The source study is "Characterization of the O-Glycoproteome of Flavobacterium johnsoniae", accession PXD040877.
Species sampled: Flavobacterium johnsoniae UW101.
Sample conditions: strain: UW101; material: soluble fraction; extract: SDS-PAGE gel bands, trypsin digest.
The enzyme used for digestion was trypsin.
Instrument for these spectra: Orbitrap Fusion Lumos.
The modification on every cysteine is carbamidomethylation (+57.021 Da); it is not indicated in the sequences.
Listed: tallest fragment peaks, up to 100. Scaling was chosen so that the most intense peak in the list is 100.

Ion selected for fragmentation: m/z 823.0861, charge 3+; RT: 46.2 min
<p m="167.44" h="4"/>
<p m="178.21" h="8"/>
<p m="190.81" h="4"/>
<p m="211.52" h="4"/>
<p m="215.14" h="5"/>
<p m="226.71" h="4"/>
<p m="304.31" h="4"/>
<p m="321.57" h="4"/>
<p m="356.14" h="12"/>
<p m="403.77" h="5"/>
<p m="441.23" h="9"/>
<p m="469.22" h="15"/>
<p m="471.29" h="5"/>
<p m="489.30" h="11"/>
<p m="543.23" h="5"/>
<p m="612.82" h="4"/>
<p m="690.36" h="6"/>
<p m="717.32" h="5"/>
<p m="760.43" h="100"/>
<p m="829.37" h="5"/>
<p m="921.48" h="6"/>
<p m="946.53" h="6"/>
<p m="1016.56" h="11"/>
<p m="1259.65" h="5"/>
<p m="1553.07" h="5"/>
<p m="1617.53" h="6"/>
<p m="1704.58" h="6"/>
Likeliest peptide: AM[Oxidation]HIPIIELAGCEADDLIGTIAK, probability 0.60
Precursor neutral mass: 2466.236 Da
Interpreted peaks: 356.14 b3, 441.23 a4, 469.22 b4, 471.29 y5-H2O, 489.30 y5, 921.48 b8, 1016.56 y10